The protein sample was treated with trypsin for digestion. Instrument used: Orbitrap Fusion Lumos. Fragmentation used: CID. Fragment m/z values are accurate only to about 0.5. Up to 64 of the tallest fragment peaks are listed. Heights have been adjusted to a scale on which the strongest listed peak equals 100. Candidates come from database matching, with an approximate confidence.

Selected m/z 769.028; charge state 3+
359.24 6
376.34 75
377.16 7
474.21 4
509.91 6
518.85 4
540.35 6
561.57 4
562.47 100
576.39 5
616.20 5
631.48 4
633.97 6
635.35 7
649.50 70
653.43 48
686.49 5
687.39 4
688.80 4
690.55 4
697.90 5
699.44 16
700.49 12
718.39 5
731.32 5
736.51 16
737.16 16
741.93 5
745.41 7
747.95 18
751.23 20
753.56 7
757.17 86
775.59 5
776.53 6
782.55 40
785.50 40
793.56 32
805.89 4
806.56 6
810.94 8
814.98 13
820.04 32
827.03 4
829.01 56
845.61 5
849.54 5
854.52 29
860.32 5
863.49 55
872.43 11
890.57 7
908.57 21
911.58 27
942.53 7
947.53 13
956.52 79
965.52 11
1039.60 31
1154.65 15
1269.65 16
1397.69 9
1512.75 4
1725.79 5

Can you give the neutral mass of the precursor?
Take the m/z, subtract 1.00728, multiply what remains by 3, and you get 2304.062 Da.

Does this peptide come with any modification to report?
Yes. To be listed: a TMT 6/10/11-plex tag on the N-terminus, oxidation on M1 and a TMT 6/10/11-plex tag on K15.

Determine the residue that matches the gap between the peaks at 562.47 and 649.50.
Taking the difference yields 87.03, in agreement with serine (S), residue mass 87.03.

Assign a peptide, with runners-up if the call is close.
[TMT6plex]-M[Oxidation]YIEEQDDQDGSSWK[TMT6plex] 0.99

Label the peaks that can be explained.
376.34: y1, 562.47: y2, 649.50: y3, 736.51: y4, 793.56: y5, 908.57: y6, 518.85: y7(2+), 576.39: y8(2+), 633.97: y9(2+), 697.90: y10(2+), 827.03: y12(2+), 540.35: b2, 653.43: b3, 782.55: b4, 911.58: b5, 1039.60: b6, 1154.65: b7, 1269.65: b8, 1397.69: b9, 699.44: b9(2+), 1512.75: b10, 757.17: b10(2+), 785.50: b11(2+), 829.01: b12(2+), 872.43: b13(2+), 631.48: y3-H2O, 775.59: y5-H2O, 890.57: y6-H2O, 509.91: y7-H2O(2+), 753.56: y11-H2O(2+), 690.55: b9-H2O(2+), 747.95: b10-H2O(2+), 820.04: b12-H2O(2+), 1725.79: b13-H2O, 863.49: b13-H2O(2+)

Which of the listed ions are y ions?
y1, y2, y3, y4, y5, y6, y7, y8, y9, y10 and y12.